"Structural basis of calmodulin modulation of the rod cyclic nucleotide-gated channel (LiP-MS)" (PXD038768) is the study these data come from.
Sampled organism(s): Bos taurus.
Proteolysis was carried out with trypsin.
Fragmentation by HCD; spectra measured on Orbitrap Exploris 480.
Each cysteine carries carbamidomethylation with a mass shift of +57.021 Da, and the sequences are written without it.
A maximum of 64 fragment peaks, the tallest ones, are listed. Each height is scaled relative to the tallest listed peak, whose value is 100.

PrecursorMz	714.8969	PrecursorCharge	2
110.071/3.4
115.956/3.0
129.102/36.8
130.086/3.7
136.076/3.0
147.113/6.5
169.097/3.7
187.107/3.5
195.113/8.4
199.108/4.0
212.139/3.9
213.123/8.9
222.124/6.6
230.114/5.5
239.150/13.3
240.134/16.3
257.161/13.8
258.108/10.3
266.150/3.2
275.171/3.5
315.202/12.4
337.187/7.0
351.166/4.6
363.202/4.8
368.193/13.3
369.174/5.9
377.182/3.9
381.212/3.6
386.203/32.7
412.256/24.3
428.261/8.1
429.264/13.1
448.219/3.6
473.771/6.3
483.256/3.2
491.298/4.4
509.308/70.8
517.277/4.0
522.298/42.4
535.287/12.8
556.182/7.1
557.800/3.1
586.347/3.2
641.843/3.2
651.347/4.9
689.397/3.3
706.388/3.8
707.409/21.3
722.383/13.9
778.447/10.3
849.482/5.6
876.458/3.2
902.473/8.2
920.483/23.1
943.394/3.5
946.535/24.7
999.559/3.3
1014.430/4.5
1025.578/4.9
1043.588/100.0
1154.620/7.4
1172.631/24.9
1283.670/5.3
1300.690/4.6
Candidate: KQEPPAAPTPPPAK
P(correct): 99%
Modified residues: none
Elemental formula: C65H105N17O19
Precursor error: +1.4 ppm
Cleavages seen: 11 of 13
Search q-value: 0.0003
Source protein: Cell cycle exit and neuronal differentiation 1 (CEND1, Q08DC9)
Position in protein: 45-58
Taxon: Bos taurus
Neutral mass: 1427.779 Da
Termini: one end was not made by the enzyme
Ions assigned: {"129.10": "y1-H2O+", "130.09": "y1-NH3+", "147.11": "y1+", "169.10": "internal-PA", "195.11": "internal-PP", "199.11": "internal-PT", "230.11": "internal-QE-CO", "239.15": "b2-H2O+", "240.13": "b2-NH3+", "257.16": "b2+", "258.11": "internal-QE", "266.15": "internal-PPA", "315.20": "y3+", "337.19": "internal-PPAA", "363.20": "internal-PPPA", "368.19": "b3-H2O+", "369.17": "b3-NH3+", "381.21": "y8-NH3++", "386.20": "b3+", "412.26": "y4+", "473.77": "y10++", "483.26": "b4+", "509.31": "y5+", "522.30": "y11++", "535.29": "internal-PPAAPT", "557.80": "b11++", "641.84": "b13++", "651.35": "b6+", "689.40": "y7-H2O+", "706.39": "p-NH3++", "707.41": "y7+", "722.38": "b7+", "778.45": "y8+", "849.48": "y9+", "902.47": "b9-H2O+", "920.48": "b9+", "946.54": "y10+", "1025.58": "y11-H2O+", "1043.59": "y11+", "1154.62": "y12-H2O+", "1172.63": "y12+", "1283.67": "y13-NH3+", "1300.69": "y13+"}